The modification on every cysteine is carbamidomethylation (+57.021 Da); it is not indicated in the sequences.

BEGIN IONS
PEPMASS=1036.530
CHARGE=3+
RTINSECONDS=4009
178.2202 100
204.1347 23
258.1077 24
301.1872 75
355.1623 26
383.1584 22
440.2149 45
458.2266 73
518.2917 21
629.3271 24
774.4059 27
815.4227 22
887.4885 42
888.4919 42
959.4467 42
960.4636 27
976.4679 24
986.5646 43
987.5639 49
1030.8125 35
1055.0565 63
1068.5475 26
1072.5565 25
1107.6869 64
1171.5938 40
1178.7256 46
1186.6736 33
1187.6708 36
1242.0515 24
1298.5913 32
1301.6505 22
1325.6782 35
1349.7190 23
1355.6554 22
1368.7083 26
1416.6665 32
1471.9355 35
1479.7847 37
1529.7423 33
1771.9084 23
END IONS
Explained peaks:
204.13: y2 +GK
518.29: y5 +LSN
888.49: y8 +IQ[Deamidated]Q
987.56: y9 +V
1187.67: y11 +SI
1479.78: y13 +EY
1171.59: y21^2
1325.68: y24^2 +PPN
458.23: b5
1301.65: b13
1416.67: b14 +D
1529.74: b15 +L
629.33: y6-NH3
440.21: b5-H2O
Call: VGETAPPNAYTVTDLVEYSIVIQ[Deamidated]QLSNGK
Confidence: outside chance, 15%
Alternatives: VGETAPPNAYTVTDLVEYSIVIQQ[Deamidated]LSNGK - outside chance, 10%; VGETAPPNAYTVTDLVEYSIVIQQLSN[Deamidated]GK - outside chance, 5%; something else - favoured, 70%
Too few site-determining ions to place the modification firmly.
Precursor neutral mass: 3106.568 Da

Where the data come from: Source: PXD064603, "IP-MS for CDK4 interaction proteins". The sample was taken from Homo sapiens. Digestion was done with trypsin. The mass spectrometer used was Orbitrap Fusion Lumos, with HCD as the fragmentation method.